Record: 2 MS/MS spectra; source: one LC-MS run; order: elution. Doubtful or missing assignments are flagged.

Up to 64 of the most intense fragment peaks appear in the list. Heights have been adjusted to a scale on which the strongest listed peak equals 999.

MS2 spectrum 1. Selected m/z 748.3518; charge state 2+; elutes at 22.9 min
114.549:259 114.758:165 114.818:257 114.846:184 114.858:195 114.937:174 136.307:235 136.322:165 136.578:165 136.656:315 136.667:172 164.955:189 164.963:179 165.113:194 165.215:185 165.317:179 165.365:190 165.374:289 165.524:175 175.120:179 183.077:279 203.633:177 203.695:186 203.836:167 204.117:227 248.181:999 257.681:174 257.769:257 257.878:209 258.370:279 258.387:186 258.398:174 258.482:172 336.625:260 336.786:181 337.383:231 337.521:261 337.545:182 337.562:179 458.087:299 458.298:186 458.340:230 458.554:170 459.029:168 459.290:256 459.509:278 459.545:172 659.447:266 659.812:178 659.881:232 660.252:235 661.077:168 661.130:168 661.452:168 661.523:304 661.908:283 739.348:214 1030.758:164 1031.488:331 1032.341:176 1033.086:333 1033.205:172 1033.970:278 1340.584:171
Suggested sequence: no peptide assigned

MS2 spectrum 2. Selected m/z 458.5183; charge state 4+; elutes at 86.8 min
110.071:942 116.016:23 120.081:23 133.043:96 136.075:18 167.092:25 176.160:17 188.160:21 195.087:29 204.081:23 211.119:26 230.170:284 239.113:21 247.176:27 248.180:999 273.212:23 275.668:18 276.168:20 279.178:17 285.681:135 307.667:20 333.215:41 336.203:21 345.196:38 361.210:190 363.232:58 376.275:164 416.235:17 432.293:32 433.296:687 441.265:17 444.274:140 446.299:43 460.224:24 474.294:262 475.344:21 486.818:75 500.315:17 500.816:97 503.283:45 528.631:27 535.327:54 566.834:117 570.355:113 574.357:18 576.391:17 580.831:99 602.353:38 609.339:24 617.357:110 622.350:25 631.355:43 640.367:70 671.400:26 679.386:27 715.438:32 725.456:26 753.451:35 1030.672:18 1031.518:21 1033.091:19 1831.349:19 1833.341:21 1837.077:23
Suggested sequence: unknown

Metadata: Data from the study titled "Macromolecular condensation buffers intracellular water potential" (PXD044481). The specimen is from Mus musculus. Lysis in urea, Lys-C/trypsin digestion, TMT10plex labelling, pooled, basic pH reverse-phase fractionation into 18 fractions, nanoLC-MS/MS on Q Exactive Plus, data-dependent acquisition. Conditions of this sample: material: primary lung fibroblasts; tmt channels: control, hypoosmotic, hyperosmotic, low temperature, high temperature (duplicates) mixed in one run. enzyme=trypsin. Precursors were fragmented using HCD.